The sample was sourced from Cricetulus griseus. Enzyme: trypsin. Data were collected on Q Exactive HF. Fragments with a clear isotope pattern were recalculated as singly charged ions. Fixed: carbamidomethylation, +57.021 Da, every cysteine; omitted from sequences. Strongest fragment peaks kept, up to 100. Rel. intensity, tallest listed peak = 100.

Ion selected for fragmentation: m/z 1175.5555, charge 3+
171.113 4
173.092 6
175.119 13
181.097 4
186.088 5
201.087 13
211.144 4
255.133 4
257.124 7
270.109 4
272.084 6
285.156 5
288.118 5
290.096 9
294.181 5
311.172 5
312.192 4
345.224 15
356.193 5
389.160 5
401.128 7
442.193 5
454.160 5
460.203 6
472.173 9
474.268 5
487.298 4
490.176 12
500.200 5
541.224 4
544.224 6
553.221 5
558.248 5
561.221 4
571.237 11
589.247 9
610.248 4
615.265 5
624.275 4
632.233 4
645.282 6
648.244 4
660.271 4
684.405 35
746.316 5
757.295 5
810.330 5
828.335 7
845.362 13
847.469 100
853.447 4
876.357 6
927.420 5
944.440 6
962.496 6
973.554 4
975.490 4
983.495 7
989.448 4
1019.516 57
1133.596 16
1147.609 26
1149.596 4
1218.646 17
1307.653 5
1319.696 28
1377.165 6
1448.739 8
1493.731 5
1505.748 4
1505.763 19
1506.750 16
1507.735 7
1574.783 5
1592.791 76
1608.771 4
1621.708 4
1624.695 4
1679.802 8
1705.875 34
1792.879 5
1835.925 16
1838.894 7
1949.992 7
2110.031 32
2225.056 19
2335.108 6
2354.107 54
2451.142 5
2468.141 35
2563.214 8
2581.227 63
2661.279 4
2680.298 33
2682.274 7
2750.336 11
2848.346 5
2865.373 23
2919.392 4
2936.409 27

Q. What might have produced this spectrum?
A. AESSDVANAVLDGADCIMLSGETAKGDYPLEAVR
Match confidence: very strong

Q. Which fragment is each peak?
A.
  171.113 int. VA
  173.092 a2
  175.119 y1
  186.088 int. AN
  201.087 b2
  211.144 int. PL
  257.124 int. ANA
  270.109 b3-18
  285.156 int. VAN
  288.118 b3
  290.096 int. SSD
  294.181 y5^2
  345.224 y3
  356.193 int. VANA
  474.268 y4
  490.176 b5
  571.237 b6-18
  589.247 b6
  684.405 y6
  757.295 b8-17
  828.335 b9-17
  845.362 b9
  847.469 y7
  853.447 y16^2
  944.440 b10
  962.496 y8
  1019.516 y9
  1147.609 y10
  1218.646 y11
  1319.696 y12
  1448.739 y13
  1505.763 y14
  1574.783 y15-18
  1592.791 y15
  1705.875 y16
  1949.992 y18
  2110.031 y19
  2225.056 y20
  2335.108 y22-18
  2468.141 y23
  2581.227 y24
  2680.298 y25
  2848.346 y27-17
  2865.373 y27
  2919.392 y28-17
  2936.409 y28

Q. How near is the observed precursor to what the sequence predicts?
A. By calculation the m/z is 1175.5555, which means an error of 0.0 ppm.

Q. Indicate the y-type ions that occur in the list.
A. y1, y3, y4, y5, y6, y7, y8, y9, y10, y11, y12, y13, y14, y15, y16, y18, y19, y20, y23, y24, y25, y27 and y28.

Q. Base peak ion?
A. Ion: y7. m/z: 847.469. Corresponds to the last 7 residues (YPLEAVR), charge 1+.